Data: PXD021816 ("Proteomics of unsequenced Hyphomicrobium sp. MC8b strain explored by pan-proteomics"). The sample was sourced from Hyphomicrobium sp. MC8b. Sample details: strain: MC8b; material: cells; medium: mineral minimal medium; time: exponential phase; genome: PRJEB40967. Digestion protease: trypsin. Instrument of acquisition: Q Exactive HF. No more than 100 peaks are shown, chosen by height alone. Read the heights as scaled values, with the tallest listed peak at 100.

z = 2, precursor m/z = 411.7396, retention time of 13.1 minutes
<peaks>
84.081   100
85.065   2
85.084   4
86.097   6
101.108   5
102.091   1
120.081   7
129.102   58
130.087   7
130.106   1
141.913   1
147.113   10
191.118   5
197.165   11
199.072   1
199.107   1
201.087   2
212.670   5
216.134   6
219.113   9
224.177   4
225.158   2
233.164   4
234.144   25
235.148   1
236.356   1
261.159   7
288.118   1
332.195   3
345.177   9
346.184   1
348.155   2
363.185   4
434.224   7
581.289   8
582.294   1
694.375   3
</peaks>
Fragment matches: immonium K-NH3 = 84.081, immonium K-NH3 isotope = 85.084, immonium L/I = 86.097, a1 = 101.108, immonium F = 120.081, y1-H2O = 129.102, y1-NH3 = 130.087, y1-H2O isotope = 130.106, y1 = 147.113, y2-H2O = 216.134, b2-H2O = 224.177, b2-NH3 = 225.158, y2 = 234.144, y2 isotope = 235.148, internal AES = 288.118, internal LFA = 332.195, y3-H2O = 345.177, internal FAE = 348.155, y3 = 363.185, y4 = 434.224, y5 = 581.289, y5 isotope = 582.294, y6 = 694.375
ID: KLFAESK
Estimated confidence: almost certain, 99%
Modified residues: none | Elemental formula: C38H63N9O11 | Theoretical neutral mass: 821.4647 Da | Precursor neutral mass: 821.465 Da | Residues the ladder does not order: none